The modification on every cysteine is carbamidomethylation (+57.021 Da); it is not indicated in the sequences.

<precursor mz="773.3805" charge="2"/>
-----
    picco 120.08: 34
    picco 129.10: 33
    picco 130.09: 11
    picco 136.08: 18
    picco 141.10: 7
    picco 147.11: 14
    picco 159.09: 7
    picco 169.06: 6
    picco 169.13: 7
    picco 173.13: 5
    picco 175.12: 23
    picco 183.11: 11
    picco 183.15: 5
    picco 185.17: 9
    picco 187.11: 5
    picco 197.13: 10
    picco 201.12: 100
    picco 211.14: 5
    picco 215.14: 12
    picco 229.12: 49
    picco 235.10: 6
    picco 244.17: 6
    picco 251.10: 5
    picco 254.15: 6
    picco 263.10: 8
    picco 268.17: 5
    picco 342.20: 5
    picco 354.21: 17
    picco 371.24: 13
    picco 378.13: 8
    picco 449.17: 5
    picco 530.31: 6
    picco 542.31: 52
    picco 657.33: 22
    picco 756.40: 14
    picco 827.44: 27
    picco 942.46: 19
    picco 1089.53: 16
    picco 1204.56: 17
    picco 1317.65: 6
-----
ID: DILDFDAVDGNPVR (confident, 99%)
PTMs: none
Calculated mass: 1544.7471 Da
Error: -0.4 ppm
Share of listed intensity explained: 72%
Bond coverage: 10 of 13
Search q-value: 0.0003
Species: Treponema denticola
Peaks accounted for:
| m/z | ion |
|---|---|
| 175.12 | y1 |
| 371.24 | y3 |
| 542.31 | y5 |
| 657.33 | y6 |
| 756.40 | y7 |
| 827.44 | y8 |
| 942.46 | y9 |
| 1089.53 | y10 |
| 1204.56 | y11 |
| 1317.65 | y12 |
| 229.12 | b2 |
| 342.20 | b3 |
| 354.21 | y3-NH3 |
| 201.12 | a2 |
| 169.13 | int. PV-CO |
| 197.13 | int. PV |
| 263.10 | int. DF |
| 378.13 | int. DFD |
| 449.17 | int. DFDA |
| 120.08 | imm. F |

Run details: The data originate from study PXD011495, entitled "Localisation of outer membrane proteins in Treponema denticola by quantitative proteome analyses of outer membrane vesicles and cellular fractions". Origin (species): Treponema denticola ATCC 35405. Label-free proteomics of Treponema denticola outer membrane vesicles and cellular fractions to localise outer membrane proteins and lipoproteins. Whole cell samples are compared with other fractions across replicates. The proteins had been digested by trypsin. Instrument used: Q Exactive. Fragmentation used: HCD.